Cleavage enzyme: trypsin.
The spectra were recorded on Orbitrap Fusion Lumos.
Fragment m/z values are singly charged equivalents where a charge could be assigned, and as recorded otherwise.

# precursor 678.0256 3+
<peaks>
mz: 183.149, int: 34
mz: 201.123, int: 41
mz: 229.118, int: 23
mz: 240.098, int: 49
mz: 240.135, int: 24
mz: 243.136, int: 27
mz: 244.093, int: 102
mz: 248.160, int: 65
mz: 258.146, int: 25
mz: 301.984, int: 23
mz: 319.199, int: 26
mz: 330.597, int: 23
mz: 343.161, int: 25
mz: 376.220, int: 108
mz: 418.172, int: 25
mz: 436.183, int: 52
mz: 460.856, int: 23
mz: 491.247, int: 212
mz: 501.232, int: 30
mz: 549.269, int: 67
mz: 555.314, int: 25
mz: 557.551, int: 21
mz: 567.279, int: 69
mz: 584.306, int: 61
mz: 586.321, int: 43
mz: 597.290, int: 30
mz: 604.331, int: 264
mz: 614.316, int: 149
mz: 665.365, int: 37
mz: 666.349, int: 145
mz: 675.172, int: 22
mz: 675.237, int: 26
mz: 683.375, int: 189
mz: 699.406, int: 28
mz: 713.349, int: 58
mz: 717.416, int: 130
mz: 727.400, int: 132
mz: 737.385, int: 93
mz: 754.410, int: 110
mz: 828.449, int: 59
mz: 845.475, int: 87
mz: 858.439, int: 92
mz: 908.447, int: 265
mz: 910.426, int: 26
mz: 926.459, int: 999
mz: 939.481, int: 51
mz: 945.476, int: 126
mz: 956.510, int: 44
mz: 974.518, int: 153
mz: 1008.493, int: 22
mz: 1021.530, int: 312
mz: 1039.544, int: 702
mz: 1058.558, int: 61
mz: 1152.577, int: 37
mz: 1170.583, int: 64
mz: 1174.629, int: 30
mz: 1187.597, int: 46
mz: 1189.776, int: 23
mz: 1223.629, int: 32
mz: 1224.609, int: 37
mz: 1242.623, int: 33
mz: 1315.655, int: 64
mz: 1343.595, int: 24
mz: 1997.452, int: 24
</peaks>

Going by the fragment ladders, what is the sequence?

The precursor m/z of 678.0256 at charge 3+ translates to a neutral mass of 2031.055 Da.

Take water plus a proton (19.018) as the start and read the y series from the C-terminus:
y2 248.160: +229.142 = a gap that fits K + T (order open)
y3 319.199: +71.039 = A
y4 376.220: +57.021 = G
y5 491.247: +115.027 = possibly D
y6 604.331: +113.084 = L/I
y7 717.416: +113.085 = L/I
y8 845.475: +128.059 = Q
y9 974.518: +129.043 = E
y11 1174.629: +200.111 = a gap that fits L/I + S, or T + V (order open)
Delta (MH+ - last y): 857.43 = an unassigned stretch

b ions, from the N-terminus, starting at a proton (1.007):
b2 258.146: +257.139 = a gap that fits E + K, or R + T (order open)
b4 501.232: +243.086 = a gap that fits D + Q, or E + N, or G + W (order open)
b5 614.316: +113.084 = L/I
b6 727.400: +113.084 = L/I
b7 858.439: +131.039 = M
b8 945.476: +87.037 = S
b9 1058.558: +113.082 = L/I
b10 1187.597: +129.039 = E
b11 1315.655: +128.058 = Q

These steps get as far as <257.139><243.086>LLMSLEQLL<115.027>GA<229.142>, leaving the gaps open. L stands for leucine or isoleucine, which have the same mass.

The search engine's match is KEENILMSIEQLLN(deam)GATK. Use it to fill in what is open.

Gap 257.139 -> KE (257.138)
Gap 243.086 -> EN (243.086)
Gap 115.027 -> N(deam) (115.027)
Gap 229.142 -> TK (229.143)
The peptide's calculated mass is 2031.056 Da.

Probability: 99%
Peak identities:
240.135  b2-H2O+
244.093  N(deam)GA internal
248.160  y2+
258.146  b2+
319.199  y3+
376.220  y4+
491.247  y5+
501.232  b4+
586.321  y6-H2O+
597.290  b5-NH3+
604.331  y6+
614.316  b5+
699.406  y7-H2O+
717.416  y7+
727.400  b6+
828.449  y8-NH3+
845.475  y8+
858.439  b7+
945.476  b8+
956.510  y9-H2O+
974.518  y9+
1058.558  b9+
1170.583  b10-NH3+
1174.629  y11+
1187.597  b10+
1315.655  b11+